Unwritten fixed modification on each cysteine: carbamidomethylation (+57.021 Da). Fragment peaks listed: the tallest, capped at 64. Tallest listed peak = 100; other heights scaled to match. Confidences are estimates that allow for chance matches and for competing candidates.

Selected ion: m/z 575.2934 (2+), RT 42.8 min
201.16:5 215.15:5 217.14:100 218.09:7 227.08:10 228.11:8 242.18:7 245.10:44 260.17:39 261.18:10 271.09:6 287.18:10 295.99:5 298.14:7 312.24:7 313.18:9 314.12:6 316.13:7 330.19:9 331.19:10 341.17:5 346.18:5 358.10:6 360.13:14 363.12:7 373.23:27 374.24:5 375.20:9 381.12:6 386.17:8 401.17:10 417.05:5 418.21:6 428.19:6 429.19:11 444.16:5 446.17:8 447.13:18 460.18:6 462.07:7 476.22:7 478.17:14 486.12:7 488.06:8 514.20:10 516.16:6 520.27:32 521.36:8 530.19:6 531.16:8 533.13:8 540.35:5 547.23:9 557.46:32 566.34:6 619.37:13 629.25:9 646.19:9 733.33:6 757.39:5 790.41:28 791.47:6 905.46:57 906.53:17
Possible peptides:
- DEDGNVFLLK - 0.99
Chemical formula: C51H80N12O18
Bond coverage: 7 of 9
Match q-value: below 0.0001
From protein: Uncharacterized protein YetH (yetH, O31535)
Taxon: Bacillus subtilis
Order not fixed by the main ion series: D1-E2, L9-K10
Peak identities:
- 217.14: a2
- 227.08: b2-H2O
- 242.18: y2-H2O
- 245.10: b2
- 260.17: y2
- 360.13: b3
- 373.23: y3
- 374.24: y3 M+1
- 417.05: b4
- 514.20: b5-NH3
- 520.27: y4
- 521.36: y4 M+1
- 531.16: b5
- 566.34: prec-H2O²⁺
- 619.37: y5
- 733.33: y6
- 790.41: y7
- 791.47: y7 M+1
- 905.46: y8
- 906.53: y8 M+1

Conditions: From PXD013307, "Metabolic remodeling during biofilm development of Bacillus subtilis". Organism: Bacillus subtilis subsp. subtilis NCIB 3610 = ATCC 6051 = DSM 10. The sample: strain: NCIB 3610; material: pellicle biofilm cells; time: 28 h. The digesting enzyme was trypsin. Fragmentation mode: HCD. Fragment masses are of low resolution, good to about 0.5 m/z.